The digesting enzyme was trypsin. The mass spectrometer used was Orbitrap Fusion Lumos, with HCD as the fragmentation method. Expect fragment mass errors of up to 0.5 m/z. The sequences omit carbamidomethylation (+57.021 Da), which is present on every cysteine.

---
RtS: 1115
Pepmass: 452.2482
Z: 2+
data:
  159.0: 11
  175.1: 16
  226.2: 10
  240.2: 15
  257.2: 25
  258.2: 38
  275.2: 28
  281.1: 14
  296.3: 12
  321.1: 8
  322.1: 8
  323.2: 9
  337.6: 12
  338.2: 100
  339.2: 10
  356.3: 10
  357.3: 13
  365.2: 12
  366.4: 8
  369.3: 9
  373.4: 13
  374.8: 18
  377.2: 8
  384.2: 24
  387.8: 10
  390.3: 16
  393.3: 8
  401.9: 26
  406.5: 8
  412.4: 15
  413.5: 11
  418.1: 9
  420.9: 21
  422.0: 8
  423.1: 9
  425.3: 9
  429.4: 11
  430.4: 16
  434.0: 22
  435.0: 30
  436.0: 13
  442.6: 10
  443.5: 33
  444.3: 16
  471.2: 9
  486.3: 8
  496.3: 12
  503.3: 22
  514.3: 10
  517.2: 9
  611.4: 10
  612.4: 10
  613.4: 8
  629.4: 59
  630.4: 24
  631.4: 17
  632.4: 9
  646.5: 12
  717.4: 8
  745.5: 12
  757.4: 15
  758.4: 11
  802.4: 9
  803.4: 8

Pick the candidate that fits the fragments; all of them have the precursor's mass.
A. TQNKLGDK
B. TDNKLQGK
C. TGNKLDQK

Selected: C, TGNKLDQK.

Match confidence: 99%
Peak assignments:
159.0: b2
257.2: y2-H2O
275.2: y2
384.2: b4-NH3
390.3: y3
401.9: y7++
443.5: precursor-H2O++
496.3: b5-H2O
503.3: y4
514.3: b5
629.4: b6
630.4: b6 isotope
631.4: y5
632.4: y5 isotope
745.5: y6
757.4: b7
802.4: y7